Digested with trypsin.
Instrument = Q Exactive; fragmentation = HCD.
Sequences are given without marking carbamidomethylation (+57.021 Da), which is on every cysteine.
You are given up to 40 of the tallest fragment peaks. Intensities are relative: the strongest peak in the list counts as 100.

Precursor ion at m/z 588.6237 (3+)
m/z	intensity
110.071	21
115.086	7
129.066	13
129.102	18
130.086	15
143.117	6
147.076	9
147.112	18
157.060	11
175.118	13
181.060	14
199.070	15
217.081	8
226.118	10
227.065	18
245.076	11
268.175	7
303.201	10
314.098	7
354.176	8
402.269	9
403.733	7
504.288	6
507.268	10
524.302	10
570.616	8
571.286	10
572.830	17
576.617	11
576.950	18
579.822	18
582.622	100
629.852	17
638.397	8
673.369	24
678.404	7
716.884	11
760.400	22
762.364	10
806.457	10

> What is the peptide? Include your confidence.
EDSSSNGQAHIHVVGVK [0.99]

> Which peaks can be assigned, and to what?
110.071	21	Imm-H
115.086	7	?
129.066	13	?
129.102	18	y1-18
130.086	15	y1-17
143.117	6	?
147.076	9	?
147.112	18	y1
157.060	11	?
175.118	13	?
181.060	14	?
199.070	15	?
217.081	8	a2
226.118	10	?
227.065	18	b2-18
245.076	11	b2
268.175	7	?
303.201	10	y3
314.098	7	b3-18
354.176	8	?
402.269	9	y4
403.733	7	?
504.288	6	?
507.268	10	y15^3
524.302	10	?
570.616	8	?
571.286	10	?
572.830	17	y11^2
576.617	11	?
576.950	18	?
579.822	18	?
582.622	100	precursor-18^3
629.852	17	y12^2
638.397	8	y6
673.369	24	y13^2
678.404	7	?
716.884	11	y14^2
760.400	22	y15^2
762.364	10	?
806.457	10	?